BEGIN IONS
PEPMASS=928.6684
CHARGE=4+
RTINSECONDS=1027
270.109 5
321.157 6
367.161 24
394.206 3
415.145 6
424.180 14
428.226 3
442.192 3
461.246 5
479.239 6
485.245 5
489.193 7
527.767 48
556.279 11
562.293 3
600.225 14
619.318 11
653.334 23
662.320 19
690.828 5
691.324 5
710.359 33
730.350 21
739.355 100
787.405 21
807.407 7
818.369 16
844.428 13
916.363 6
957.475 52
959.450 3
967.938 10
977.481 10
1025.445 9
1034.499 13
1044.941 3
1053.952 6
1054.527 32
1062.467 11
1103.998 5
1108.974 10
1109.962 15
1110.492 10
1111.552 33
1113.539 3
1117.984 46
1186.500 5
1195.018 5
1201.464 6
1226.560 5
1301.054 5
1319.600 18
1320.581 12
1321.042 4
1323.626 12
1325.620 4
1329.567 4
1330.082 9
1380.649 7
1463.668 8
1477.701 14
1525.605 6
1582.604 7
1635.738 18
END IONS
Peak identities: none made
Putative peptide: no reliable match

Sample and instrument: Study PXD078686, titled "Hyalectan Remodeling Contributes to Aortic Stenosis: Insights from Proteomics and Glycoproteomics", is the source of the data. Material from Homo sapiens was analysed. Experimental condition: material: aortic valve leaflet; extract: 4 M guanidine hydrochloride extract (core matrisome), deglycosylated. For digestion, trypsin was used. Instrument: Q Exactive HF; fragmentation: HCD.